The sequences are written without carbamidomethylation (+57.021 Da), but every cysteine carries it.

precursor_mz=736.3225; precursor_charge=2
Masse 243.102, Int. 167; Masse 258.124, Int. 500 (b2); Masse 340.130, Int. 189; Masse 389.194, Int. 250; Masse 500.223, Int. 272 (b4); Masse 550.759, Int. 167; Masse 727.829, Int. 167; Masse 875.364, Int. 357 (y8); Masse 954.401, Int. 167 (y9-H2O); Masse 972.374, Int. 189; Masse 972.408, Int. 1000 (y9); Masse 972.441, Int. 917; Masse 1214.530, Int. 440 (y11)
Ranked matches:
1. AWNQPGNNGQDRD (0.90)
PTMs: none; Chemical formula: C59H86N22O23; Theoretical neutral mass: 1470.6236 Da; Explained intensity: 57%; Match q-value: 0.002; Protein's organism: Escherichia coli; Precursor neutral mass: 1470.630 Da; Termini: one end was not made by the enzyme; Order not fixed by the main ion series: A1-W2, N3-Q4, G6-D13

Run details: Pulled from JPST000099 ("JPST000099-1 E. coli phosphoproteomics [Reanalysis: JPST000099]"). Organism(s): Escherichia coli. The sample was digested using trypsin. Instrument for these spectra: TripleTOF 5600.